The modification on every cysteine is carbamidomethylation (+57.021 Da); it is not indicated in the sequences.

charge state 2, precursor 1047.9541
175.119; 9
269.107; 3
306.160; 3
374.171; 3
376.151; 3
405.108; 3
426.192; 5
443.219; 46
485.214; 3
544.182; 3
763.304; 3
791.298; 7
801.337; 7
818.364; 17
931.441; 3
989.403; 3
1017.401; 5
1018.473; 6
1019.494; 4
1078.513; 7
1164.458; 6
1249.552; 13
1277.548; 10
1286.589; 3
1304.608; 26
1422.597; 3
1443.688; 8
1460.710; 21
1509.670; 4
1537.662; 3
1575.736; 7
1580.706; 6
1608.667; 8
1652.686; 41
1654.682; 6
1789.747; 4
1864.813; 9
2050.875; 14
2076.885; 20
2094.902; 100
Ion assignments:
| m/z | ion |
|---|---|
| 175.119 | y1 |
| 269.107 | int HM |
| 306.160 | y2 |
| 374.171 | int PEF |
| 376.151 | int PYD |
| 405.108 | int CED |
| 426.192 | y3-NH3 |
| 443.219 | y3 |
| 763.304 | a6 |
| 791.298 | b6 |
| 801.337 | y6-NH3 |
| 818.364 | y6 |
| 931.441 | y7 |
| 989.403 | a8 |
| 1017.401 | b8 |
| 1078.513 | y8 |
| 1164.458 | b9 |
| 1249.552 | a10 |
| 1277.548 | b10 |
| 1286.589 | y10-H2O |
| 1304.608 | y10 |
| 1443.688 | y11-NH3 |
| 1460.710 | y11 |
| 1509.670 | a12 |
| 1537.662 | b12 |
| 1575.736 | y12 |
| 1652.686 | b13 |
| 1789.747 | b14 |
| 1864.813 | y14 |
| 2094.902 | precursor |
Match: TECEDRPEFIPYDHMR (99%)
Chemical formula: C89H131N25O30S2 | Calculated monoisotopic mass: 2093.8935 Da | Share of listed intensity explained: 84% | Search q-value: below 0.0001 | Precursor neutral mass: 2093.894 Da

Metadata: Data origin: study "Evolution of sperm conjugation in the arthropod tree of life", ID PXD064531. Conditions of this sample: organism: Cuerna striata; material: spermatostyles (pooled from several males); extract: SDS-PAGE gel slice, in-gel tryptic digest; fraction: gel slice 4. Digestion protease: trypsin. Spectrometer: Orbitrap Fusion Lumos.